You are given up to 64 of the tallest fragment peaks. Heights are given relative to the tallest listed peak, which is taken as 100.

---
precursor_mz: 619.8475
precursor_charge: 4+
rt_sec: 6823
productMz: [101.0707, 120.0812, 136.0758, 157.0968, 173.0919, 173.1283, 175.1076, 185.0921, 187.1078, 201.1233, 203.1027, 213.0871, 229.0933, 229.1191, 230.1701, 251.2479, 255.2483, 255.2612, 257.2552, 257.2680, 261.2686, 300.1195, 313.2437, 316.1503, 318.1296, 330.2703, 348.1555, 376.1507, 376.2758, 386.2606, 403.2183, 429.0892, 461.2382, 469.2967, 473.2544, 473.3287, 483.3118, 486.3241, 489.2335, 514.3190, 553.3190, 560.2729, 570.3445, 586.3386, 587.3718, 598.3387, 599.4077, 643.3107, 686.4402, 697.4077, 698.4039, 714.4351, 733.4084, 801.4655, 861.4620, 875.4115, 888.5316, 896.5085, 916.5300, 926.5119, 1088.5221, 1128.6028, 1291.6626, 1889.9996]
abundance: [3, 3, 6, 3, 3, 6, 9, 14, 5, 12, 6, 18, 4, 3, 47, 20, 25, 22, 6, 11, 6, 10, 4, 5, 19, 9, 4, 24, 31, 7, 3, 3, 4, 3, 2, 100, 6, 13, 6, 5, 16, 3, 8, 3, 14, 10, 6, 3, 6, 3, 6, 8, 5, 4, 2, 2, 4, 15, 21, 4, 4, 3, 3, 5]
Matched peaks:
y1 +K[+229.1629]	376.28
y2 +P	473.33
y3 +N	587.37
y4 +V	686.44
y5 +D	801.47
b2 +TT	203.10
b3 +D	318.13
b6 +IQK[+229.1629]	916.53
b8 +PD	1128.60
b9 +Y	1291.66
b15	1890.00
y3-NH3	570.34
b2-H2O	185.09
b3-H2O	300.12
a2	175.11
a6	888.53
int TVD	316.15
int PDY	376.15
int PDYL	489.23
int PDYLA	560.27
int IQK[+229.1629]	599.41
int QK[+229.1629]PD	698.40
int DIQK[+229.1629]	714.44
int K[+229.1629]PDY	733.41
imm. Q	101.07
imm. Y	136.08
intact tag	230.17
Peptide call: TTDIQK[+229.1629]PDYLATVDVNPK[+229.1629] (99%)
Elemental formula: C105[13C]8H184N24[15N]2O35 | Monoisotopic mass: 2475.3626 Da | Error: -0.7 ppm | Explained intensity: 58% | Cleavages seen: 10 of 17 | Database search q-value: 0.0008 | Species: Cyprinodon variegatus

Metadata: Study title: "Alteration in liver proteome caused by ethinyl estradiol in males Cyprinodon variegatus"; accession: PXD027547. The origin of the sample is Cyprinodon variegatus. Sample conditions: run type: fraction series; material: liver; sex: male; TMT mix: 5 ethinyl estradiol 100 ng/L pools and 5 solvent control (DMSO) pools; time: 7 days exposure. Digestion was done with trypsin. Run on LTQ Orbitrap Elite.